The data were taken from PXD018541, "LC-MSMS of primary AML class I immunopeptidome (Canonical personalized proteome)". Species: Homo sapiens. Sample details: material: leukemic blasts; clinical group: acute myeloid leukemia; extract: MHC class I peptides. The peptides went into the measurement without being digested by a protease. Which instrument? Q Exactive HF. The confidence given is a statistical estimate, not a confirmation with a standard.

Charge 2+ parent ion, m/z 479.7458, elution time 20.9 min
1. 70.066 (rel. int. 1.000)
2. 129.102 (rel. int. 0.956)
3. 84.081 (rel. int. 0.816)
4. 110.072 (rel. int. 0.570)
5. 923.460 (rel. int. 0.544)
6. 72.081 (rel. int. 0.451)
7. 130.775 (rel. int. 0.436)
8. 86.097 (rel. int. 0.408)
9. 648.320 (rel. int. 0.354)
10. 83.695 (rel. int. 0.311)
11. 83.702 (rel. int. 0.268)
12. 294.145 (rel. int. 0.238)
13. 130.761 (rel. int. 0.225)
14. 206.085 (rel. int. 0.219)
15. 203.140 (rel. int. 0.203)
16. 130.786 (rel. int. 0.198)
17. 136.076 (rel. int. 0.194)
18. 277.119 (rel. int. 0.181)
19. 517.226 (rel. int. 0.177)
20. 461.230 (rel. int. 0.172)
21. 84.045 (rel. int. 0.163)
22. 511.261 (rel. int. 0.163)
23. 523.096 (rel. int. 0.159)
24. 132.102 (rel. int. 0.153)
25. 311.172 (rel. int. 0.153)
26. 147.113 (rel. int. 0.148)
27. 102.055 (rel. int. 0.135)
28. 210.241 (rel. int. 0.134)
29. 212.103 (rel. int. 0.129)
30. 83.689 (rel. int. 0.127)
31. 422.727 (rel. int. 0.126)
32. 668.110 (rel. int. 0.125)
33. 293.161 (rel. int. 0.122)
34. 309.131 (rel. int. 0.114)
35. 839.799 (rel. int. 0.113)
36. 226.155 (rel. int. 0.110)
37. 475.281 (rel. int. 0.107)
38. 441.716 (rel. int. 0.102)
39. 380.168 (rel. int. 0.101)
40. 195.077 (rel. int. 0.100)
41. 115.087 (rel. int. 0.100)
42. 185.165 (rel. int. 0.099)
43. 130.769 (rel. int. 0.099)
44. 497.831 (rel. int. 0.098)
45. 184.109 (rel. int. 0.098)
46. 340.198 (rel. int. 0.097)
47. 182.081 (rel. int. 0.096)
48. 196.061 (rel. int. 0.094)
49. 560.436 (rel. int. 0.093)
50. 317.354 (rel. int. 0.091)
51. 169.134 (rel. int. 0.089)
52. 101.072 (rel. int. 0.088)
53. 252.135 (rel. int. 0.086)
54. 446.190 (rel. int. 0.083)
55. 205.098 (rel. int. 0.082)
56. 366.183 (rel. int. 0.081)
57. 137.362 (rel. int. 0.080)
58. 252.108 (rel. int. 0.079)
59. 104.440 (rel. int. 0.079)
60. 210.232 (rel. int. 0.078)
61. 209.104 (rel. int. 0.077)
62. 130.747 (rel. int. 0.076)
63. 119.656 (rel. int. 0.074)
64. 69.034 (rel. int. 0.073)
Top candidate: NPVHNGHAL
Confidence: near certain
PTMs: none | Chemical formula: C41H63N15O12 | Calculated mass: 957.4781 Da | Error: -1.1 ppm | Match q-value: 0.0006 | Neutral mass: 957.477 Da | Residues whose order the peaks leave open: N5-G6
Fragment ions:
132.10 y1
203.14 y2
340.20 y3
511.26 y5
648.32 y6
422.73 y8++
212.10 b2
311.17 b3
195.08 b2-NH3
293.16 b3-H2O
294.15 b3-NH3
184.11 a2
309.13 int HNG
380.17 int NGHA
446.19 int HNGH
70.07 imm(P)
72.08 imm(V)
86.10 imm(L/I)
110.07 imm(H)